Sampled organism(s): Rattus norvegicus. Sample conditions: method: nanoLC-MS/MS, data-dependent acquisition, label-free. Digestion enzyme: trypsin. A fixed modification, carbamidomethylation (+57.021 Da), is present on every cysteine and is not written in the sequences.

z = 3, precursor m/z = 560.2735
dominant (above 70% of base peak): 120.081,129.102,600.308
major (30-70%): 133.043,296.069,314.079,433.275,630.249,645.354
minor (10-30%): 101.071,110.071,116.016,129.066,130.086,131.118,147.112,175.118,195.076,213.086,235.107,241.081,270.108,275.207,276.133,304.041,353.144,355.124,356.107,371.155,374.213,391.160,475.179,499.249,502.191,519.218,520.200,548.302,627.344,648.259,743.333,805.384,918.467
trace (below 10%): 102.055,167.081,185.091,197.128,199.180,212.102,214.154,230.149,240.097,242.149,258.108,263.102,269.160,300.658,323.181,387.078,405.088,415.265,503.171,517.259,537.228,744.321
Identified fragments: 120.081 is imm. F, 129.102 is y1-H2O, 133.043 is imm. C(cam), 645.354 is y6, 433.275 is y4, 630.249 is b5-H2O, 101.071 is a1, 805.384 is y7, 235.107 is internal DF-CO, 213.086 is internal PD, 276.133 is internal FQ, 241.081 is b2-NH3, 147.112 is y1, 356.107 is b3-NH3, 499.249 is internal PDGTK, 275.207 is y2, 502.191 is b4-H2O, 548.302 is y5, 130.086 is y1-NH3, 743.333 is b6-H2O, 355.124 is b3-H2O, 371.155 is internal PDGT, 391.160 is internal DFQ, 648.259 is b5, 520.200 is b4, 627.344 is y6-H2O, 270.108 is internal PDG, 918.467 is y8, 503.171 is b4-NH3, 744.321 is b6-NH3, 263.102 is internal DF, 242.149 is internal QL, 323.181 is y6++, 415.265 is y4-H2O, 102.055 is imm. E, 230.149 is internal TK, 258.108 is b2, 240.097 is b2-H2O, 185.091 is internal PD-CO, 214.154 is internal QL-CO
Possible peptides:
  QEDFQLLCPDGTKK, secure, 99%
Mods: only the fixed ones
Molecular formula: C72H115N19O25S
Calculated monoisotopic mass: 1677.8032 Da
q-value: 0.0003
Order taken from the database: Q1-E2, D3-F4, G11-T12